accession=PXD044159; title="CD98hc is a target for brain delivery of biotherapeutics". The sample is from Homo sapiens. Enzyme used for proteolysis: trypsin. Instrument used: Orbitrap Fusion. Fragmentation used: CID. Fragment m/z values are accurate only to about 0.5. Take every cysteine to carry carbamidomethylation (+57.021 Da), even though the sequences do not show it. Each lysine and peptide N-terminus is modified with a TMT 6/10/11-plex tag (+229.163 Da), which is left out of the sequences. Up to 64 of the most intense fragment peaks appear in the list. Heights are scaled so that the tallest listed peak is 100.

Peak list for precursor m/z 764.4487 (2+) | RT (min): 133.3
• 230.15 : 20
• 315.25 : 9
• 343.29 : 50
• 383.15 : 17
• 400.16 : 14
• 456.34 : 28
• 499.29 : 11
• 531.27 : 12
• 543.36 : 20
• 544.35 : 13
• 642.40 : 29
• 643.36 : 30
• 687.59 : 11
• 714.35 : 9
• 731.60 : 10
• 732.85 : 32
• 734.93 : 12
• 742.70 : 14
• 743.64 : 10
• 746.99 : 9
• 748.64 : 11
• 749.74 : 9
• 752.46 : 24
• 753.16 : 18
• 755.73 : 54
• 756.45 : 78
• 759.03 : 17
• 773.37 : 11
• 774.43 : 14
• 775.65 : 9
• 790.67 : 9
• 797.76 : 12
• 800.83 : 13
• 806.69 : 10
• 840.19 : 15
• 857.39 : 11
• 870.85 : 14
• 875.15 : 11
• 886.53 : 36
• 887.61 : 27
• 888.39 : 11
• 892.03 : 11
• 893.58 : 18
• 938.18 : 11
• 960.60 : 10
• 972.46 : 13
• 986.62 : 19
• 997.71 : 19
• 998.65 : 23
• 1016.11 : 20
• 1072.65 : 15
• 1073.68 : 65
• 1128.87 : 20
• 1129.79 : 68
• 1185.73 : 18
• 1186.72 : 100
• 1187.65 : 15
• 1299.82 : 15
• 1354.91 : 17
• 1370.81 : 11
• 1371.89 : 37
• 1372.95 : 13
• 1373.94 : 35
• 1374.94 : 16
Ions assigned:
mz,ion
400.16,y3 +PQR
531.27,y4 +M
773.37,y6 +NQ
886.53,y7 +L
1072.65,y9 +SV
1185.73,y10 +L
343.29,b1 +L
456.34,b2 +L
543.36,b3 +S
997.71,b7
1128.87,b8 +M
315.25,a1
642.40,b4 or y5-17
755.73,precursor-18^2
Suggested sequence: LLSVLNQMPQR
Estimated probability: 99%
Alternative assignments: nothing close
Molecular formula: C64[13C]4H119N18[15N]O18S
Theoretical neutral mass: 1526.8806 Da
Bond coverage: 7 of 10
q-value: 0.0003
Organism: Homo sapiens
Order taken from the database: N6-Q7, P9-R11